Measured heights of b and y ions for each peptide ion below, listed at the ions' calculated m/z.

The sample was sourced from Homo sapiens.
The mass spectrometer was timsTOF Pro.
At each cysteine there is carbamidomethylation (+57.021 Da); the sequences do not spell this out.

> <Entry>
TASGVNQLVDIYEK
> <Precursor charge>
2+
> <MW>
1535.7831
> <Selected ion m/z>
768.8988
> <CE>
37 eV
# m/e	INTENSITY	ion
260.12	340	b3
276.16	749	y2
317.15	1000	b4
416.21	442	b5
439.22	592	y3
530.26	456	b6
552.30	823	y4
658.32	354	b7
667.33	864	y5
766.40	197	y6
771.40	640	b8
870.47	163	b9
879.48	163	y7
985.49	333	b10
1007.54	340	y8
1098.58	190	b11
1121.58	292	y9
1261.64	299	b12
1277.67	88	y11
1364.71	204	y12

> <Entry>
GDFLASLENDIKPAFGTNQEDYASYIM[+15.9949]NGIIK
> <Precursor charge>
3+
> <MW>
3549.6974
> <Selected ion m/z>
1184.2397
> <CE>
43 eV
# m/e	INTENSITY	ion
260.20	988	y2
320.12	735	b3
373.28	506	y3
430.30	819	y4
433.21	494	b4
504.25	530	b5
544.35	398	y5
591.28	723	b6
691.38	626	y6
704.36	554	b7
766.87	361	y13^2
804.46	892	y7
809.91	723	b15^2
830.90	361	y14^2
833.40	482	b8
838.42	759	b16^2
938.44	711	y16^2
947.45	120	b9
967.53	470	y8
1009.99	470	b19^2
1040.49	566	y18^2
1054.56	385	y9
1062.47	795	b10
1074.52	590	b20^2
1124.53	795	y20^2
1125.60	699	y10
1132.03	446	b21^2
1175.56	145	b11
1188.58	1000	y21^2
1213.56	542	b22^2
1245.12	639	y22^2
1249.08	398	b23^2
1292.60	253	b24^2
1303.65	542	b12
1359.66	626	y24^2
1374.13	482	b25^2
1424.18	120	y25^2
1471.74	145	b14
1532.73	518	y13
1559.76	940	y28^2
1616.30	422	y29^2

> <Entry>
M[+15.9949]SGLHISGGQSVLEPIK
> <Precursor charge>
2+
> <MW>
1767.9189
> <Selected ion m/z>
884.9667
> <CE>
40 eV
# m/e	INTENSITY	ion
357.25	582	y3
405.18	151	b4
486.29	582	y4
542.24	1000	b5
599.38	473	y5
655.32	514	b6
698.44	164	y6
742.36	493	b7
785.48	685	y7
799.38	171	b8
984.46	68	b10
1027.58	212	y10
1114.61	226	y11
1170.56	151	b12
1227.69	363	y12
1283.64	226	b13
1364.75	164	y13
1412.68	75	b14

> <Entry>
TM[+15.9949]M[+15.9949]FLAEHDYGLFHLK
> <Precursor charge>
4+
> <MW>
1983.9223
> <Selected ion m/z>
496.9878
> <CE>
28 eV
# m/e	INTENSITY	ion
249.09	871	b2
260.20	564	y2
396.13	307	b3
397.26	644	y3
543.19	911	b4
544.32	515	y4
565.29	1000	y9^2
636.26	208	b10^2
656.28	485	b5
657.41	515	y5
665.33	446	y11^2
714.43	99	y6
721.88	436	y12^2
727.32	495	b6

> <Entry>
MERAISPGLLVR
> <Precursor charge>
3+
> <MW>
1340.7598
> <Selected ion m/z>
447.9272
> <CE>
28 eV
# m/e	INTENSITY	ion
301.16	535	b5^2
327.72	500	y6^2
393.20	495	b7^2
417.19	110	b3
557.38	1000	y5
601.31	205	b5
654.43	505	y6
688.34	285	b6
741.46	330	y7
785.40	235	b7

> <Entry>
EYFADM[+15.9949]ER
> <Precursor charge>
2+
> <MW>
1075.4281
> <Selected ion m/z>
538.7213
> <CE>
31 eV
# m/e	INTENSITY	ion
293.11	85	b2
304.16	383	y2
451.20	146	y3
566.22	453	y4
637.26	1000	y5
784.33	329	y6
947.39	146	y7